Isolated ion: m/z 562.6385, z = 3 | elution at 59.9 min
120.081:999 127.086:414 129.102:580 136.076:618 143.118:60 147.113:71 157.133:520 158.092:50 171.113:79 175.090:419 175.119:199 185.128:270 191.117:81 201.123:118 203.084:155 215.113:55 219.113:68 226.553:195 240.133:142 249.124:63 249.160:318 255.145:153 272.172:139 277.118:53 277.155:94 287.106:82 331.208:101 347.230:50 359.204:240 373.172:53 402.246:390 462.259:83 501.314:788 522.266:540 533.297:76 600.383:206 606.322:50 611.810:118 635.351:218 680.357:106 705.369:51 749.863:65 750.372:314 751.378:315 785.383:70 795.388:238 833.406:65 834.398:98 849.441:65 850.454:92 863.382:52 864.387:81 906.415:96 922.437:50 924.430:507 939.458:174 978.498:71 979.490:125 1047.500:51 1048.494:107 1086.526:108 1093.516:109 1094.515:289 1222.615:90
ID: YIAKEYGNFVVAVGR, 99%
Elemental formula: C79H120N20O21; Theoretical neutral mass: 1684.8937 Da; Precursor mass error: -0.0 ppm; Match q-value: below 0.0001; Organism: Fervidobacterium pennivorans; Order not shown by the fragments: Y1-I2, A3-N8, V13-G14
Fragment annotation: 120.08: immonium F, 136.08: immonium Y, 158.09: y1-NH3+, 175.12: y1+, 215.11: y2-NH3+, 249.16: a2+, 277.16: b2+, 331.21: y3+, 402.25: y4+, 501.31: y5+, 600.38: y6+, 922.44: b8-NH3+, 939.46: b8+, 1086.53: b9+

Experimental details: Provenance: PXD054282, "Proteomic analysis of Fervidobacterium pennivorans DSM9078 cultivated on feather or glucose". The sample was sourced from Fervidobacterium pennivorans DSM 9078. Recorded for this sample: strain: DSM 9078; genome: CP003260. The proteins underwent trypsin digestion. Acquired on Orbitrap Exploris 480.